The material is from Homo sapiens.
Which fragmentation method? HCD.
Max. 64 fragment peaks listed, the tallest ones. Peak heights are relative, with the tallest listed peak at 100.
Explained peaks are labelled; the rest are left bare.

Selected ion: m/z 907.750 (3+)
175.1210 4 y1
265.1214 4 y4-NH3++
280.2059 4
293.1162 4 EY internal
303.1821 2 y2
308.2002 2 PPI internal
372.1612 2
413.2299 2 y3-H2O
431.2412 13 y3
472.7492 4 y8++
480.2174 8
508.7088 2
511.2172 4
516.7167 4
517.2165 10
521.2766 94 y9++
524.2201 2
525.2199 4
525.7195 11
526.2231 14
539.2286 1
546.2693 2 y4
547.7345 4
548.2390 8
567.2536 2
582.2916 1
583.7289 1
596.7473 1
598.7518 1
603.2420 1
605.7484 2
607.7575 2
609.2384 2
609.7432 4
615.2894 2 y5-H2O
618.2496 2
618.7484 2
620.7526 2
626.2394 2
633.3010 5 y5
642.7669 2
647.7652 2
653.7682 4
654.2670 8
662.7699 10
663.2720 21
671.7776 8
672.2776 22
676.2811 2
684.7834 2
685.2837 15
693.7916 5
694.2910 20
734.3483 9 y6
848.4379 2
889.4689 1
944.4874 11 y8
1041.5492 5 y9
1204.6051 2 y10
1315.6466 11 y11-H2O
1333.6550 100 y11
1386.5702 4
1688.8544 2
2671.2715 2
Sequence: [+42.0106]-C[+57.0215]DELEEDWIREYPPITSDQQR, almost certain, 99%
Modifications: acetylation on the N-terminus and carbamidomethylation on C1; Elemental formula: C116H173N31O43S; Calculated monoisotopic mass: 2720.2024 Da; Intensity explained: 54%; Taxon: Homo sapiens; Order taken from the database: C1-R10, P14-I15